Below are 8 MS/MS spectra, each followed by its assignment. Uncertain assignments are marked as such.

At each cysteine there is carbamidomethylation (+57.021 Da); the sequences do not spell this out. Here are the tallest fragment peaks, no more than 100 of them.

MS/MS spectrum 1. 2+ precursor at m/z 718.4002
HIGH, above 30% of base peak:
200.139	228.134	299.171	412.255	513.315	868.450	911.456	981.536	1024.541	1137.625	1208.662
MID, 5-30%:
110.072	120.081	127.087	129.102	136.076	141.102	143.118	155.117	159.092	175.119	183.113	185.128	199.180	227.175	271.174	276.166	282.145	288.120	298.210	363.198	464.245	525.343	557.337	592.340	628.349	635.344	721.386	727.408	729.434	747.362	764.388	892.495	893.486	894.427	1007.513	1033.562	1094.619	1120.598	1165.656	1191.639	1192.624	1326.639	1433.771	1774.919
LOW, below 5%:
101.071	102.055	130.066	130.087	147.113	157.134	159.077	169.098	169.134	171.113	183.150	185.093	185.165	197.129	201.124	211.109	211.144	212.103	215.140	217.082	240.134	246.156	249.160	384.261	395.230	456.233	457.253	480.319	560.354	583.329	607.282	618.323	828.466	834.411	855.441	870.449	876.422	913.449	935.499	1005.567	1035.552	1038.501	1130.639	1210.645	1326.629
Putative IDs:
1. NIALIFEK[+43.0058]TSTR, probability 90%
Monoisotopic mass: 1434.7831 Da | Matched intensity: 65% | Order not shown by the fragments: N1-I2
Peaks accounted for:
299.171 → b_3
911.456 → y_7
200.139 → a_2
228.134 → b_2
1024.541 → y_8
1208.662 → y_10
412.255 → b_4
1137.625 → y_9
764.388 → y_6
894.427 → y_7-17
1007.513 → y_8-17
635.344 → y_5
175.119 → y_1
1191.639 → y_10-17
1120.598 → y_9-17
185.128 → int(IA)
271.174 → a_3
464.245 → y_4
120.081 → imm F
363.198 → y_3
199.180 → int(LI-28)
298.210 → int(IAL)
282.145 → b_3-17
525.343 → b_5
227.175 → int(LI)
276.166 → y_2
747.362 → y_6-17
211.109 → b_2-17
102.055 → imm E
157.134 → int(IA-28)
456.233 → y_7^2+
618.323 → y_5-17
395.230 → b_4-17
384.261 → a_4

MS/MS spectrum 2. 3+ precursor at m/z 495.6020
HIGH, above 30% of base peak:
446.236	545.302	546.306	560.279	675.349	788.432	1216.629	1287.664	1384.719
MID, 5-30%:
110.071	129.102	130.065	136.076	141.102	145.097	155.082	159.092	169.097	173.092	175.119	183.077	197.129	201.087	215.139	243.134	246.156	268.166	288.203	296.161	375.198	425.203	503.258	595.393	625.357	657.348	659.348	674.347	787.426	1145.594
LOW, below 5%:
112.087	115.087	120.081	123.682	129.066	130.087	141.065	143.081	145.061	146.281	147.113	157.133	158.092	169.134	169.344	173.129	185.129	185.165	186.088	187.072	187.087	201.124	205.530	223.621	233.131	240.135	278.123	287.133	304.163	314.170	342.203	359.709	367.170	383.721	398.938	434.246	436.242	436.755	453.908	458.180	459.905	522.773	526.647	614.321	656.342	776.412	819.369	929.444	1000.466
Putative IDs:
1. VPAATGDRAEVEIR isolated at M+1, probability 98%
Monoisotopic mass: 1482.7791 Da | Matched intensity: 28% | Order not shown by the fragments: G6-D7, R8-E12
Peaks accounted for:
1287.664 → y_12
1216.629 → y_11
1384.719 → y_13
175.119 → y_1
1145.594 → y_10
288.203 → y_2
268.166 → b_3
197.129 → b_2
169.134 → a_2
240.135 → int(PAA)
436.755 → y_7^2+
158.092 → y_1-17
522.773 → y_9^2+
342.203 → int(VEI)
112.087 → imm R-17

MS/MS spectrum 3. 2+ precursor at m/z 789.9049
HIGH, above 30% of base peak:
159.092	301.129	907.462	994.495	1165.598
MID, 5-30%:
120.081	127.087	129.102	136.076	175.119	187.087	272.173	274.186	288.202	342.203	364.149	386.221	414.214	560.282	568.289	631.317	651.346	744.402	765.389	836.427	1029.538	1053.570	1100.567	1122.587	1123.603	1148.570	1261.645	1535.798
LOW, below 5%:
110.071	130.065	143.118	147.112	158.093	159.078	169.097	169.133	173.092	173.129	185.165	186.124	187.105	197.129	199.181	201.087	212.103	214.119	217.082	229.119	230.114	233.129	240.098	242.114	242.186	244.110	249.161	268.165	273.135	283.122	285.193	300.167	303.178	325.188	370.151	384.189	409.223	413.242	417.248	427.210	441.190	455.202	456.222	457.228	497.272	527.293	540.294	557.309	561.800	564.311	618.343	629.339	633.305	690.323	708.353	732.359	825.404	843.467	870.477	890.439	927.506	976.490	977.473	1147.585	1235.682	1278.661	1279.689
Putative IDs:
1. AEYLAGEVLAAADAGR isolated at M+2, probability 90%
Monoisotopic mass: 1575.7893 Da | Matched intensity: 13% | Order not shown by the fragments: A1-E2, G6-E7, A11-D13, A14-G15
Peaks accounted for:
136.076 → imm Y
175.119 → y_1
1029.538 → y_11
1100.567 → y_12
364.149 → b_3
744.402 → y_8
560.282 → y_6
631.317 → y_7
843.467 → y_9
201.087 → b_2
303.178 → y_3
158.093 → y_1-17
173.092 → a_2

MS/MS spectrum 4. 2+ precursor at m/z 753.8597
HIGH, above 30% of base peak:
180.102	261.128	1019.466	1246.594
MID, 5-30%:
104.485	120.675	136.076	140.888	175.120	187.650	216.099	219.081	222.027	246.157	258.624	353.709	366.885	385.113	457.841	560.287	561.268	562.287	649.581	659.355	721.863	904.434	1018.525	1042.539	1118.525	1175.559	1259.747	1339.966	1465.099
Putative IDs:
1. IM[+15.9949]AGVDTEIEGEAR, probability 99%
Monoisotopic mass: 1505.7032 Da | Matched intensity: 53% | Order not shown by the fragments: I1-M2, G4-V5, T7-I9, E10-E12
Peaks accounted for:
1246.594 → y_12
1019.466 → y_9
261.128 → b_2
904.434 → y_8
1175.559 → y_11
721.863 → parent-64^2+
175.120 → y_1
561.268 → y_5
246.157 → y_2
219.081 → int(M[+15.9949]A)

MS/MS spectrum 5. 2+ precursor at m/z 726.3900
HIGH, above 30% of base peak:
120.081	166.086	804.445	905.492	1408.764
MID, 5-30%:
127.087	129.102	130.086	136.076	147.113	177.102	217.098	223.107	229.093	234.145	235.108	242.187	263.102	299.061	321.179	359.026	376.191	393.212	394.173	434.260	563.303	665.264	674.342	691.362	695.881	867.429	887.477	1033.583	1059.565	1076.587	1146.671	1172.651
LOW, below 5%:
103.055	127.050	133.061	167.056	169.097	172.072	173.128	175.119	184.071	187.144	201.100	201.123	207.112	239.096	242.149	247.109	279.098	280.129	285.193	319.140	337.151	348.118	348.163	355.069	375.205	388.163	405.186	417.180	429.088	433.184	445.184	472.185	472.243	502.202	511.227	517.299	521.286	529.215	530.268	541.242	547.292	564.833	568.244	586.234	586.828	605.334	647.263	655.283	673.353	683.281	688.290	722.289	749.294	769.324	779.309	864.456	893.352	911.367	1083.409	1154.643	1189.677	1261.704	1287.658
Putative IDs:
1. FDLK[+43.0058]TLQELSSK, probability 90%
Monoisotopic mass: 1450.7668 Da | Matched intensity: 52% | Order not shown by the fragments: F1-D2
Peaks accounted for:
905.492 → y_8
120.081 → imm F
804.445 → y_7
263.102 → b_2
691.362 → y_6
1059.565 → y_9-17
129.102 → y_1-18
321.179 → y_3
563.303 → y_5
235.108 → a_2
434.260 → y_4
234.145 → y_2
147.113 → y_1
1076.587 → y_9
1172.651 → y_10-17
887.477 → y_8-18
130.086 → y_1-17
201.123 → int(LS)
285.193 → int(LK[+43.0058])
1287.658 → b_11-18
242.149 → int(LQ)
547.292 → b_4
673.353 → y_6-18
586.828 → y_10-17^2+
1189.677 → y_10
472.243 → int(TLQE)
173.128 → int(LS-28)

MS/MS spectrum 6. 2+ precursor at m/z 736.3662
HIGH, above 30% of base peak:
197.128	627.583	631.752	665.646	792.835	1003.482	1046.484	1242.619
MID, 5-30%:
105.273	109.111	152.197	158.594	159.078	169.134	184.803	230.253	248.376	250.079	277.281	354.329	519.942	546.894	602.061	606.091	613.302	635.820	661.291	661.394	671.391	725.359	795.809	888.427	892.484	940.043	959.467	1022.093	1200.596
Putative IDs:
1. SAAPVSANGGK[+43.0058]AGGER, probability 35%
Peaks accounted for:
1242.619 → y_13
959.467 → y_10
159.078 → b_2
888.427 → y_9
613.302 → y_13-17^2+

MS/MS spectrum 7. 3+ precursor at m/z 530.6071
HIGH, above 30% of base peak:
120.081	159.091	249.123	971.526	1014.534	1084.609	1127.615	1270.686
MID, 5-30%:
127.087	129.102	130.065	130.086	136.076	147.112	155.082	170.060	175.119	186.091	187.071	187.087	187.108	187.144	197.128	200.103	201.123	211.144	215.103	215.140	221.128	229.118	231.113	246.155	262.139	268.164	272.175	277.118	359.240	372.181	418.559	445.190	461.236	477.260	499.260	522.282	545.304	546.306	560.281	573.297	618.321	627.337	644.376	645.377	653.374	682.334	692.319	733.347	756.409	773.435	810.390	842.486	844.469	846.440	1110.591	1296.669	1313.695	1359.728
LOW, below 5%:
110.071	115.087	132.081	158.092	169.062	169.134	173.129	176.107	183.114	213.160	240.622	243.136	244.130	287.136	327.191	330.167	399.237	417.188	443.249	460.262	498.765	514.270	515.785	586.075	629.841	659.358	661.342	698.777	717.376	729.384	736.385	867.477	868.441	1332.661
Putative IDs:
1. EFWIERPK[+43.0058]AQDK, probability 90%
Monoisotopic mass: 1588.7998 Da | Matched intensity: 37% | Order not shown by the fragments: E1-F2, P7-K8, A9-Q10
Peaks accounted for:
159.091 → imm W
1127.615 → y_9
120.081 → imm F
1014.534 → y_8
249.123 → a_2
1313.695 → y_10
1296.669 → y_10-17
1110.591 → y_9-17
129.102 → y_1-18
445.190 → b_3-18
147.112 → y_1
187.087 → y_3-17^2+
461.236 → y_4
499.260 → y_8-17^2+
130.086 → y_1-17
277.118 → b_2
262.139 → y_2
443.249 → y_7^2+
399.237 → int(IER)
244.130 → y_2-18
729.384 → y_6
867.477 → y_7-18
498.765 → y_8-18^2+

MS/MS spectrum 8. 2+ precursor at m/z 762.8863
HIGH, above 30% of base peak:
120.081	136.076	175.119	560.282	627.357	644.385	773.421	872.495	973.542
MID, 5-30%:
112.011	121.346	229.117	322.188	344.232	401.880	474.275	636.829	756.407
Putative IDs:
1. FSTESTVEGLQK[+43.0058]R, probability 85%
Monoisotopic mass: 1523.7580 Da | Matched intensity: 69% | Order not shown by the fragments: F1-S5, G9-L10, Q11-K12
Peaks accounted for:
644.385 → y_5
773.421 → y_6
120.081 → imm F
175.119 → y_1
872.495 → y_7
627.357 → y_5-17
973.542 → y_8
474.275 → y_3
229.117 → int(VE)
636.829 → y_11-18^2+
756.407 → y_6-17

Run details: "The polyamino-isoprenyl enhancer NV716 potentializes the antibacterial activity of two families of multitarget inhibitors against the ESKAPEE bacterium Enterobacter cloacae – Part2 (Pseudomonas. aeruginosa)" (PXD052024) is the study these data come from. The material is from Pseudomonas aeruginosa BWHPSA046. The proteins were cleaved with trypsin. The instrument used was Q Exactive Plus. Fragment peaks have been charge-reduced to 1+ wherever their charge could be determined.